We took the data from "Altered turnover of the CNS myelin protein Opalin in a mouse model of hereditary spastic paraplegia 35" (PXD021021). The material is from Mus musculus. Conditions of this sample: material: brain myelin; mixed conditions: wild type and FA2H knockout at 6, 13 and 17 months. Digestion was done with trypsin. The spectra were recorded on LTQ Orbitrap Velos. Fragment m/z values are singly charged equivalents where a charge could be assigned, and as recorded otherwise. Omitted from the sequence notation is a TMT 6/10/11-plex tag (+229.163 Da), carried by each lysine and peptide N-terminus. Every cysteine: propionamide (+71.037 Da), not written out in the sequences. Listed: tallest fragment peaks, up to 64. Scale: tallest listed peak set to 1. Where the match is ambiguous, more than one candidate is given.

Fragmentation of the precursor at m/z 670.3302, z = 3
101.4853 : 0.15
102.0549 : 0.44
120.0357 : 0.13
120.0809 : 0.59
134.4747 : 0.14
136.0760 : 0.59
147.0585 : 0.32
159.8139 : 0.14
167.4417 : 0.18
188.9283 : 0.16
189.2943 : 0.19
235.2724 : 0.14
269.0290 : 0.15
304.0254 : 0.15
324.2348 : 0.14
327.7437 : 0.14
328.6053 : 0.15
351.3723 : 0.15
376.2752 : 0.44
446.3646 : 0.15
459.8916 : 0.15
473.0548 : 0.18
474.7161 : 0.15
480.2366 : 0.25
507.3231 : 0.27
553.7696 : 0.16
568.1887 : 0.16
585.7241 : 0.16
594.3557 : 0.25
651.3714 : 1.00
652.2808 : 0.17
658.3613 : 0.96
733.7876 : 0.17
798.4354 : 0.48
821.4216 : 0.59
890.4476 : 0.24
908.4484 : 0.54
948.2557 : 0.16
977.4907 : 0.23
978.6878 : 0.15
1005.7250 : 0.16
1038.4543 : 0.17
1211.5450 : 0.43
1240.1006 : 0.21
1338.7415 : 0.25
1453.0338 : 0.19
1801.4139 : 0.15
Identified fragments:
mz,ion
376.2752,y1 +K
507.3231,y2 +M
594.3557,y3 +S
651.3714,y4 +G
798.4354,y5 +F
658.3613,b4
821.4216,b5 +Y
908.4484,b6 +S
1211.5450,b8 +CE
890.4476,b6-H2O
102.0549,imm(E)
120.0809,imm(F)
136.0760,imm(Y)
Plausible peptides:
1) AVEEYSCEFGSMK - firm, 99%
Mods: only the fixed ones; Chemical formula: C82[13C]8H139N17[15N]2O28S2; Calculated monoisotopic mass: 2007.9687 Da; Explained intensity: 54%; Bonds covered: 8 of 12; Protein: Solute carrier family 25 member 3 (Slc25a3, Q8VEM8); Protein positions: 46-58; Protein's organism: Mus musculus; Peptide ends: one end was not made by the enzyme; Residues the ladder does not order: A1-E4, C7-E8